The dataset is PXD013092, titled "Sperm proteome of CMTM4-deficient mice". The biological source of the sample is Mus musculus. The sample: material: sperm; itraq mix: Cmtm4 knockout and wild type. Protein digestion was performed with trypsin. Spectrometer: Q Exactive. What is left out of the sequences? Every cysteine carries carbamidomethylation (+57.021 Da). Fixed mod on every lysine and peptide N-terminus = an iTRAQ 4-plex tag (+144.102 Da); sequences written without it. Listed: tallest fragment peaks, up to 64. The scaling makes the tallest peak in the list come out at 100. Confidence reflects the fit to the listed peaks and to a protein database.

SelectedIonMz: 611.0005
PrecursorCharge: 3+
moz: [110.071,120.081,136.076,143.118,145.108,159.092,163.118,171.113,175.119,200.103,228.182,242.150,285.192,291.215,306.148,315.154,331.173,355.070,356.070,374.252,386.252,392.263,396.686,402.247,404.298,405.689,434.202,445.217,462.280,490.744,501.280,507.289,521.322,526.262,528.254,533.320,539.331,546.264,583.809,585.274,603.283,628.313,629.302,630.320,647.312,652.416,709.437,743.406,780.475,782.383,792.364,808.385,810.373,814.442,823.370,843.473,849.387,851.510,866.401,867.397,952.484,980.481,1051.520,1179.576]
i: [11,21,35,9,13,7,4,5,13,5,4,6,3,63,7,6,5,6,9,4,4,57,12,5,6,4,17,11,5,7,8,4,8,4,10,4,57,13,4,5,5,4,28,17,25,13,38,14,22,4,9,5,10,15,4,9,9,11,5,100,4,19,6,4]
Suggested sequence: AN[Deamidated]NTTYGLAAGLFTK
Confidence: 95%
Theoretical neutral mass: 1829.9767 Da | Precursor mass error: +1.6 ppm | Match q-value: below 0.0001 | Species: Mus musculus | Order taken from the database: A1-N2
Peak assignments: 120.08 [imm. F] | 136.08 [imm. Y] | 143.12 [internal-GL-CO] | 145.11 [cleaved tag] | 171.11 [internal-GL] | 200.10 [internal-AAG] | 242.15 [internal-GLA] | 291.22 [y1] | 331.17 [b2] | 374.25 [y2-H2O] | 392.26 [y2] | 445.22 [b3] | 521.32 [y3-H2O] | 528.25 [b4-H2O] | 539.33 [y3] | 546.26 [b4] | 629.30 [b5-H2O] | 647.31 [b5] | 652.42 [y4] | 709.44 [y5] | 780.48 [y6] | 782.38 [a6] | 792.36 [b6-H2O] | 810.37 [b6] | 849.39 [b7-H2O] | 851.51 [y7] | 867.40 [b7] | 952.48 [a8] | 980.48 [b8] | 1051.52 [b9] | 1179.58 [b11]